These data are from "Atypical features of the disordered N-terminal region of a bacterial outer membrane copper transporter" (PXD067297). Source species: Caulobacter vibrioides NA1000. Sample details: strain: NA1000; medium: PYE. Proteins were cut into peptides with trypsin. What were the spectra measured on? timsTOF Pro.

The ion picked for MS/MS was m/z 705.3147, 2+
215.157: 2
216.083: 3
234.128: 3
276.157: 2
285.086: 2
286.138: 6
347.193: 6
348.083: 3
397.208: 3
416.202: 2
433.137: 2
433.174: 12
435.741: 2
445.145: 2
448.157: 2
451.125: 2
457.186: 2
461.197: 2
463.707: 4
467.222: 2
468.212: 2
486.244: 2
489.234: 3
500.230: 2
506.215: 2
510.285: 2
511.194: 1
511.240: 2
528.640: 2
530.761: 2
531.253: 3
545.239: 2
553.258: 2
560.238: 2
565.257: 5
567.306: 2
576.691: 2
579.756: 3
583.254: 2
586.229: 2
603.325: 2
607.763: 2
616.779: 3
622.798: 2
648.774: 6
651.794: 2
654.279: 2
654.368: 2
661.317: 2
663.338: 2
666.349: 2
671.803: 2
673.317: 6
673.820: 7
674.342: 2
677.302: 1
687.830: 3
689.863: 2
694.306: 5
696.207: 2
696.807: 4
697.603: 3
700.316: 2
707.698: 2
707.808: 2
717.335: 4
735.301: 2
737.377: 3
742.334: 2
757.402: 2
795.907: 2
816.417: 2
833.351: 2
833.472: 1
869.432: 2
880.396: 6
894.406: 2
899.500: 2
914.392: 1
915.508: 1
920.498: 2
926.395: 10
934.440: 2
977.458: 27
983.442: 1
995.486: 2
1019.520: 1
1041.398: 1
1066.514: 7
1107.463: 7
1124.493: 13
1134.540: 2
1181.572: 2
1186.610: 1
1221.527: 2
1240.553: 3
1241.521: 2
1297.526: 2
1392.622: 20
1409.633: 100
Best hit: LGDM(ox)PSVESMAEK (confidence 99%)
Modifications: oxidation on M4
Chemical formula: C57H96N14O23S2
Calculated monoisotopic mass: 1408.6214 Da
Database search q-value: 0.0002
Organism: Caulobacter vibrioides
Neutral mass: 1408.615 Da
Order taken from the database: G2-D3, S6-V7, S9-M10, E12-K13
Annotation: 276.157 = y2+, 347.193 = y3+, 565.257 = y5+, 694.306 = y6+, 880.396 = y8+, 977.458 = y9+, 489.234 = y9++, 1124.493 = y10+, 648.774 = y12++, 286.138 = b3+, 433.174 = b4+, 1107.463 = y10-NH3+, 616.779 = y12-CH4SO++, 553.258 = b6-CH4SO+, 914.392 = b9-H2O+, 673.317 = parent-CH4SO++, 696.807 = parent-NH3++, 1409.633 = parent+, 673.820 = parent-CH4SO++ M+1